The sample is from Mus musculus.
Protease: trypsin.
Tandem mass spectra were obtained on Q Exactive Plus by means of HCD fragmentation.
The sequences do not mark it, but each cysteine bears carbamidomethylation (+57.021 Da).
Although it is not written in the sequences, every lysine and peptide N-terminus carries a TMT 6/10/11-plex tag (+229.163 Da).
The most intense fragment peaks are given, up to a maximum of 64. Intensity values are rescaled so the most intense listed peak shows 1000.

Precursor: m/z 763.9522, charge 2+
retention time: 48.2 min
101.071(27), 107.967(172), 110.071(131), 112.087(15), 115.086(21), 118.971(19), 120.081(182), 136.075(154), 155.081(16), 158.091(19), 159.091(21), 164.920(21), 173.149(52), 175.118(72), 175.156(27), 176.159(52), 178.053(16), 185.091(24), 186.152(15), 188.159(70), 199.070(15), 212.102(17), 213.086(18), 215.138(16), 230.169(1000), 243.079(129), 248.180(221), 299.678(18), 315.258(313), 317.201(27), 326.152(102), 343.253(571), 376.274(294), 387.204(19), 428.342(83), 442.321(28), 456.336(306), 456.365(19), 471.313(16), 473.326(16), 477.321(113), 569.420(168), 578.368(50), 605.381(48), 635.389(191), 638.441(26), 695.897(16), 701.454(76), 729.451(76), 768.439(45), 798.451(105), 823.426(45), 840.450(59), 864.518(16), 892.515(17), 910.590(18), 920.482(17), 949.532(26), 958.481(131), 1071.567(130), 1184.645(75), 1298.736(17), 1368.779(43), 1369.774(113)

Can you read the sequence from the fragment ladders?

The precursor ion at m/z 763.9522 carries charge 2+, so its neutral mass is 1525.890 Da.

From the C-terminus, the y series, with water plus one proton (19.018) as its origin:
y1 376.274: +357.256 = K(+229.16)
y2 477.321: +101.047 = T
y3 578.368: +101.047 = T
y4 635.389: +57.021 = G
y5 798.451: +163.062 = Y
y6 958.481: +160.030 = C(+57.02)
y7 1071.567: +113.086 = L/I
y8 1184.645: +113.078 = L/I
MH+ - last y ion: 342.25 = L/I with the terminal +229.16

b ladder from the N-terminus, baseline proton = 1.007:
b1 343.253: +342.246 = L/I with the terminal +229.16
b2 456.336: +113.083 = L/I
b3 569.420: +113.084 = L/I
b4 729.451: +160.031 = C(+57.02)
b5 892.515: +163.064 = Y
b6 949.532: +57.017 = G
From the last b ion to the whole peptide (MH+, less water): 559.35 = a gap (residues unknown)

Matched to LILCYGTTK, 1525.894 Da calc. Note that the steps do not separate L from I.

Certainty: secure
Peak identities:
230.17 cleaved tag
343.25 b1
315.26 a1
456.34 b2
376.27 y1
635.39 y4
569.42 b3
136.08 Y immonium
958.48 y6
1071.57 y7
477.32 y2
798.45 y5
428.34 a2
729.45 b4
701.45 a4
1184.65 y8
578.37 y3
949.53 b6
387.20 int(ILC)
892.52 b5
864.52 a5